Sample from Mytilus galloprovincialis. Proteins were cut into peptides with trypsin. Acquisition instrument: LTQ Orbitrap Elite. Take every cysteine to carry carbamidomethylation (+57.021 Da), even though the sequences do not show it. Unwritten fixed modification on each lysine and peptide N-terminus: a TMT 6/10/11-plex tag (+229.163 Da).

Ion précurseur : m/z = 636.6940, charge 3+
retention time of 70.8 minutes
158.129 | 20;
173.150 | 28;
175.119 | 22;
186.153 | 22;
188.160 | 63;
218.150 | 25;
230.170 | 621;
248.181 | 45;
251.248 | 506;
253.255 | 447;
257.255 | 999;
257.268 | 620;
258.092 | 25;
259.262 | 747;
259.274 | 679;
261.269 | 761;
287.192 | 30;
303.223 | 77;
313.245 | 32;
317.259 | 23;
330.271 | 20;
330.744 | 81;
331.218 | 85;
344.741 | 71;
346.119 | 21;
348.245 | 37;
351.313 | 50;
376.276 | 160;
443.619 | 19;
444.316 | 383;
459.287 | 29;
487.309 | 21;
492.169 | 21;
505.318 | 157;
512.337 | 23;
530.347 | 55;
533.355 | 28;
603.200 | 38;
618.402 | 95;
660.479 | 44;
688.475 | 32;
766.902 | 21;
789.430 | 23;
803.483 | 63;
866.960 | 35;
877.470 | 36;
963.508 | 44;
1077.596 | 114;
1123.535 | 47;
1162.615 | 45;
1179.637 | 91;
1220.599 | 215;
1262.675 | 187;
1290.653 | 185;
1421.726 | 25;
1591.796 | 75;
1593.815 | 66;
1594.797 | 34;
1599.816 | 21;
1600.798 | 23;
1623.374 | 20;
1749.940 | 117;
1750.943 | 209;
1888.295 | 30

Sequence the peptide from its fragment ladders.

The precursor sits at m/z 636.6940 with charge 3+, so the neutral mass is 1907.060 Da.

y ions: C-terminus first, starting mass water plus a proton (19.018):
y1 376.276: +357.258 = K(+229.16)
y2 505.318: +129.042 = E
y3 618.402: +113.084 = L/I
y5 803.483: +185.081 = a gap that fits A + N, or G + Q (order open)
y6 963.508: +160.025 = C(+57.02)
y7 1123.535: +160.027 = C(+57.02)
y8 1220.599: +97.064 = P
Gap between the last y ion and the whole peptide (MH+): 687.47 = a gap that fits K(+229.16) + T, after taking off the terminal +229.16 (order open)

b series from the N-terminal end, starting value H+ (1.007):
b1 331.218: +330.211 = T with the terminal +229.16
b2 688.475: +357.257 = K(+229.16)
b? 1162.615: +474.140 = residues not identified by this step

The complement of y 803.483 lies 57.02 from b 1162.615: G
The complement of y 618.402 lies 128.06 from b 1162.615: Q

Assigned peptide TKPCCGQIEK, theoretical mass 1907.058 Da. Telling L from I takes more than these masses.

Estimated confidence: almost certain
Identified fragments: whole tag at 230.170; y8+ at 1220.599; y1+ at 376.276; y2+ at 505.318; y3+ at 618.402; b1+ at 331.218; a1+ at 303.223; b2++ at 344.741; y5+ at 803.483; y7+ at 1123.535; b6+ at 1162.615; y6+ at 963.508; a2+ at 660.479; b2+ at 688.475; y9++ at 789.430; y2-H2O+ at 487.309; b9++ at 766.902